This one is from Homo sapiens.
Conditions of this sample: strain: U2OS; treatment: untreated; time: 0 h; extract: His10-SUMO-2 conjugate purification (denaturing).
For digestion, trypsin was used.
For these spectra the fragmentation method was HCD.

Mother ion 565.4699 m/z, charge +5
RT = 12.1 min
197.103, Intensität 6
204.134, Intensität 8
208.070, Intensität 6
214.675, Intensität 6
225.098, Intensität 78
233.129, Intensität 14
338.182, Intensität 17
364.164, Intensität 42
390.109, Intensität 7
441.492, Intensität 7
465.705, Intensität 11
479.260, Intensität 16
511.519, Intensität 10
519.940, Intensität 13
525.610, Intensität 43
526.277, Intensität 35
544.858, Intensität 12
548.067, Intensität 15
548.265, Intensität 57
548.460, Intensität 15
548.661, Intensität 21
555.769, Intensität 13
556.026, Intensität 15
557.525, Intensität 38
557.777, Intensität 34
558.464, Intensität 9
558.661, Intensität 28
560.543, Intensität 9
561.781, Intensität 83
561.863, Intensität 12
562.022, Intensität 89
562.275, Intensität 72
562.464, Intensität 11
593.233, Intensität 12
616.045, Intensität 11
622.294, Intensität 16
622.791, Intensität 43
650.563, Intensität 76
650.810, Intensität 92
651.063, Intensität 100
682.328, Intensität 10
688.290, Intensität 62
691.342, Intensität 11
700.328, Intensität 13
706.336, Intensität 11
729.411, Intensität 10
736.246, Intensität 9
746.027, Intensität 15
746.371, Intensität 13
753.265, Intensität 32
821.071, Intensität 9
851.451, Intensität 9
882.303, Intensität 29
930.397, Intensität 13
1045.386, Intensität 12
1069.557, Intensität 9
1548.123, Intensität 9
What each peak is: 197.103 (a2); 204.134 (y2); 225.098 (b2); 338.182 (b3); 364.164 (y3); 561.863 (precursor-H2O 5+); 593.233 (y5); 736.246 (y6-NH3); 753.265 (y6); 882.303 (y7)
Top candidate: SHLIRHQRTHTGEKPYEC(cam)NDC(cam)GK (90%)
Theoretical neutral mass: 2822.3089 Da; Stretches of unproven order: S1-H2, I4-Y16, N19-D20, G22-K23